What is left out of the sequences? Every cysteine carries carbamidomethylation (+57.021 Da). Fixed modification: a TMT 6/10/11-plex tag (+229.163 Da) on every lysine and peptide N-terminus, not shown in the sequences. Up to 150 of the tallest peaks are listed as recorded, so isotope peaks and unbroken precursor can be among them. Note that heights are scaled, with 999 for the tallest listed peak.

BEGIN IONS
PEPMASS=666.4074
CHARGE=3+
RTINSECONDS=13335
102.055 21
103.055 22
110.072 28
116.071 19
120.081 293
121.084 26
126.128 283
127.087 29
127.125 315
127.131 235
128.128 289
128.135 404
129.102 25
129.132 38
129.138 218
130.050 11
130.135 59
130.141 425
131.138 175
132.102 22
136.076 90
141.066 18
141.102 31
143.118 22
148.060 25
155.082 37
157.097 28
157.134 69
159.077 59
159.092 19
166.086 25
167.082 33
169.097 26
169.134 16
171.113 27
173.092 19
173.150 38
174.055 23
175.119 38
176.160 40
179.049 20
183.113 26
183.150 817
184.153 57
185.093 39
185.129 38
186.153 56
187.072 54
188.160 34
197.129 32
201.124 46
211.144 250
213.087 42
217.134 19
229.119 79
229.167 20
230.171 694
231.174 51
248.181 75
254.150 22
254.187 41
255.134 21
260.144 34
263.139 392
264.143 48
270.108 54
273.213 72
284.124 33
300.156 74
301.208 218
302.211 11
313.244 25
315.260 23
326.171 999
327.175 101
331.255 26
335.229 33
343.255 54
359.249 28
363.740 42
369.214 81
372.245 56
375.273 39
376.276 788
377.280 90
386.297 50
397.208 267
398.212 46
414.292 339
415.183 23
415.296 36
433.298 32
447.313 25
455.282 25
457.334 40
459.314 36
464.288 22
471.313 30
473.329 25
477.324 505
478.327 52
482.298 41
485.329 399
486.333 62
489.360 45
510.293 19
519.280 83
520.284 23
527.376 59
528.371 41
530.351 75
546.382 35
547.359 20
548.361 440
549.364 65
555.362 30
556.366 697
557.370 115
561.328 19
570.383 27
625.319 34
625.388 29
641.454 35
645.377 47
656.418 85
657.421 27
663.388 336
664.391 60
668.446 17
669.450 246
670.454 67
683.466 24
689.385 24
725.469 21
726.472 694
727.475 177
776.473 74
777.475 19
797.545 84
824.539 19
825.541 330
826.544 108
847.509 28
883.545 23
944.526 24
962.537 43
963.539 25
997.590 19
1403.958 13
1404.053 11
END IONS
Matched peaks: {"376.276": "y1+ +K", "477.324": "y2+ +T", "548.361": "y3+ +A", "663.388": "y4+ +D", "776.473": "y5+ +L", "847.509": "y6+ +A", "962.537": "y7+ +D", "301.208": "b1+ +A", "414.292": "b2+ +L", "485.329": "b3+ +A", "556.366": "b4+ +A", "669.450": "b5+ +L", "726.472": "b6+ +G", "825.541": "b7+ +V", "359.249": "y1-NH3+", "459.314": "y2-H2O+", "530.351": "y3-H2O+", "645.377": "y4-H2O+", "944.526": "y7-H2O+", "273.213": "a1+", "386.297": "a2+", "457.334": "a3+", "528.371": "a4+", "641.454": "a5+", "797.545": "a7+", "129.102": "int GV-CO", "143.118": "int LG-CO", "155.082": "int AT-H2O", "157.097": "int GV", "157.134": "int LA-CO", "159.077": "int DA-CO", "169.134": "int VP-CO", "171.113": "int LG", "173.092": "int AT", "183.150": "int PI-CO", "185.129": "int LA", "187.072": "int DA", "197.129": "int VP", "201.124": "int ID-CO", "211.144": "int PI", "229.119": "int ID", "254.150": "int GVP", "300.156": "int IDA", "326.171": "int PID", "397.208": "int PIDA", "415.183": "int DALD", "510.293": "int PIDAL", "625.319": "int PIDALD", "230.171": "tag ion", "126.128": "tag reporter", "127.125": "tag reporter", "127.131": "tag reporter", "128.128": "tag reporter", "128.135": "tag reporter", "129.132": "tag reporter", "129.138": "tag reporter", "130.135": "tag reporter", "130.141": "tag reporter", "131.138": "tag reporter", "184.153": "int PI-CO M+1", "231.174": "tag ion M+1", "302.211": "b1+ M+1", "327.175": "int PID M+1", "377.280": "y1+ M+1", "398.212": "int PIDA M+1", "415.296": "b2+ M+1", "478.327": "y2+ M+1", "486.333": "b3+ M+1", "549.364": "y3+ M+1", "557.370": "b4+ M+1", "664.391": "y4+ M+1", "670.454": "b5+ M+1", "727.475": "b6+ M+1", "777.475": "y5+ M+1", "826.544": "b7+ M+1", "963.539": "y7+ M+1"}
Proposed peptide: ALAALGVPIDALDATK (confidence 99%)
Modifications: only the fixed ones | Monoisotopic mass: 1996.1974 Da | Mass error: +1.5 ppm | Bonds covered: 14 of 15 | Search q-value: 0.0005 | Residues whose order the peaks leave open: P8-I9

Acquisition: Species of origin: Emiliania huxleyi. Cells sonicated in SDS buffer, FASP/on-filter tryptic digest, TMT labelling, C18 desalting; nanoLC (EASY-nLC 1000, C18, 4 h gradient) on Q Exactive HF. Enzyme: trypsin. Fragmentation was carried out by HCD, with Q Exactive HF as the instrument.